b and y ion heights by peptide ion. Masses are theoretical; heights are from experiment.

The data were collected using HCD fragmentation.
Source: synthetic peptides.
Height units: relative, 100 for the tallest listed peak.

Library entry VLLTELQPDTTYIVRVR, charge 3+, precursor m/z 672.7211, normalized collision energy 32
175.12:6 <y1>
213.16:49 <b2>
326.24:6 <b3>
427.29:2 <b4>
504.30:20 <y8++>
556.33:2 <b5>
561.82:2 <y9++>
610.34:61 <y10++>
674.37:24 <y11++>
730.91:42 <y12++>
795.44:36 <y13++>
845.96:100 <y14++>
902.50:95 <y15++>
959.04:9 <y16++>
1007.60:5 <y8>
1219.68:6 <y10>

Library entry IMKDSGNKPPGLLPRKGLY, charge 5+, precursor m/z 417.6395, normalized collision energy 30
182.08:35 <y1>
245.13:2 <b2>
295.17:2 <y2>
367.22:11 <y6++>
371.90:3 <y10+++>
404.25:30 <y11+++>
423.76:5 <y7++>
446.95:2 <y12+++>
480.31:3 <y8++>
488.25:1 <b4>
503.97:2 <y14+++>
508.82:11 <y9++>
532.98:10 <y15+++>
557.34:90 <y10++>
563.29:6 <b11++>
571.32:25 <y16+++>
597.34:5 <b17+++>
605.87:100 <y11++>
614.02:23 <y17+++>
619.83:1 <b12++>
636.38:1 <y5>
669.92:3 <y12++>
733.44:52 <y6>
755.45:2 <y14++>
798.96:3 <y15++>
846.52:10 <y7>
856.48:3 <y16++>
959.60:3 <y8>
1016.63:9 <y9>
1113.68:9 <y10>
1210.73:4 <y11>

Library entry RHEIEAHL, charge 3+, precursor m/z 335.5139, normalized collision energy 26
132.10:32 <y1>
147.59:47 <b2++>
212.11:49 <b3++>
268.65:13 <b4++>
269.16:65 <y2>
291.67:3 <y5++>
294.17:99 <b2>
333.17:39 <b5++>
340.20:30 <y3>
368.69:21 <b6++>
423.21:100 <b3>
437.22:7 <b7++>
469.24:53 <y4>
536.29:14 <b4>
582.32:25 <y5>
665.34:51 <b5>
711.37:7 <y6>
736.37:70 <b6>

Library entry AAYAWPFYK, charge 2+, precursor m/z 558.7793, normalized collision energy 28
143.08:21 <b2>
147.11:6 <y1>
306.14:36 <b3>
310.18:13 <y2>
370.69:7 <y5++>
377.18:13 <b4>
457.24:4 <y3>
487.74:18 <y7++>
523.26:1 <y8++>
554.30:100 <y4>
563.26:4 <b5>
740.38:94 <y5>
811.41:89 <y6>
974.48:72 <y7>
1045.51:8 <y8>

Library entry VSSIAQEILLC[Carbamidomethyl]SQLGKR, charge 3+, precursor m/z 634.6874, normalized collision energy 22
187.11:29 <b2>
274.14:3 <b3>
360.24:1 <y3>
387.22:4 <b4>
458.26:3 <b5>
481.27:1 <y8++>
537.81:1 <y9++>
594.35:3 <y10++>
658.87:8 <y11++>
722.90:26 <y12++>
758.42:77 <y13++>
814.96:18 <y14++>
848.44:1 <y7>
858.48:100 <y15++>
901.99:59 <y16++>
961.52:1 <y8>

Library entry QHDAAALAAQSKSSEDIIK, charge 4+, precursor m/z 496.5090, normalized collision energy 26
147.11:5 <y1>
260.20:3 <y2>
262.12:2 <b5++>
297.64:3 <b6++>
354.18:3 <b7++>
373.28:2 <y3>
389.70:3 <b8++>
402.55:1 <y11+++>
426.23:3 <y12+++>
452.19:6 <b4>
463.92:5 <y13+++>
488.31:1 <y4>
503.77:7 <y9++>
523.23:17 <b5>
567.80:11 <y10++>
594.26:47 <b6>
603.32:49 <y11++>
638.84:100 <y12++>
695.38:26 <y13++>
704.38:1 <y6>
707.35:12 <b7>
730.90:8 <y14++>
766.42:1 <y15++>
778.38:3 <b8>
791.41:7 <y7>
919.51:2 <y8>
1006.54:4 <y9>

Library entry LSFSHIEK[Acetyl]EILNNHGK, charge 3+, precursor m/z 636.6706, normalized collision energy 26
147.11:5 <y1>
201.12:18 <b2>
204.13:4 <y2>
341.69:12 <y6++>
398.23:14 <y7++>
455.24:11 <y4>
492.76:21 <b8++>
547.80:7 <y9++>
557.28:57 <b9++>
569.28:43 <y5>
572.28:4 <b5>
613.82:11 <b10++>
668.86:11 <y11++>
682.36:70 <y6>
685.37:4 <b6>
737.39:29 <y12++>
780.91:29 <y13++>
795.45:29 <y7>
852.94:4 <b14++>
854.44:84 <y14++>
897.96:100 <y15++>
924.49:19 <y8>
984.51:9 <b8>
1113.56:48 <b9>
1226.64:9 <b10>

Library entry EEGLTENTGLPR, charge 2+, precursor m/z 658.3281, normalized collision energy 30
175.12:6 <y1>
259.09:16 <b2>
272.17:51 <y2>
316.11:21 <b3>
385.26:6 <y3>
429.20:3 <b4>
442.28:21 <y4>
444.23:3 <y8++>
530.25:1 <b5>
543.32:17 <y5>
657.37:42 <y6>
786.41:47 <y7>
887.46:100 <y8>
1000.54:6 <y9>
1057.56:35 <y10>

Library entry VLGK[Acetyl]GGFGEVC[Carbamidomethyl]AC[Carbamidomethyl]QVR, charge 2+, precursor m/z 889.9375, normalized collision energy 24
175.12:14 <y1>
213.16:11 <b2>
270.18:2 <b3>
274.19:7 <y2>
402.25:8 <y3>
440.29:30 <b4>
497.31:9 <b5>
554.33:6 <b6>
562.28:14 <y4>
633.31:16 <y5>
670.30:7 <y12++>
689.32:1 <b13++>
701.40:16 <b7>
755.35:22 <y13++>
758.42:4 <b8>
783.86:100 <y14++>
793.34:43 <y6>
840.40:25 <y15++>
887.46:13 <b9>
892.41:32 <y7>
986.53:11 <b10>
1021.46:14 <y8>
1078.48:65 <y9>
1146.56:3 <b11>
1217.60:4 <b12>
1225.55:18 <y10>
1282.57:27 <y11>
1339.59:85 <y12>
1377.63:3 <b13>
1505.69:3 <b14>
1509.69:2 <y13>
1566.72:11 <y14>
1604.76:3 <b15>

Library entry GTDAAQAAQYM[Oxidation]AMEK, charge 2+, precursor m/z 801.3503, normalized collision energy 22
147.11:8 <y1>
276.16:9 <y2>
345.14:25 <b4>
407.20:8 <y3>
416.18:40 <b5>
478.23:10 <y4>
544.24:33 <b6>
615.27:32 <b7>
629.28:9 <y11++>
664.80:10 <y12++>
686.31:12 <b8>
772.84:7 <y14++>
788.33:30 <y6>
916.39:51 <y7>
987.43:100 <y8>
1058.46:91 <y9>
1186.52:75 <y10>
1257.56:34 <y11>

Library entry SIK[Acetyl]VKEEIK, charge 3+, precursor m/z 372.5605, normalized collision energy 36
147.11:100 <y1>
201.12:15 <b2>
260.20:43 <y2>
371.23:35 <b3>
389.24:11 <y3>
458.28:14 <y7++>
518.28:20 <y4>
646.38:37 <y5>
745.45:15 <y6>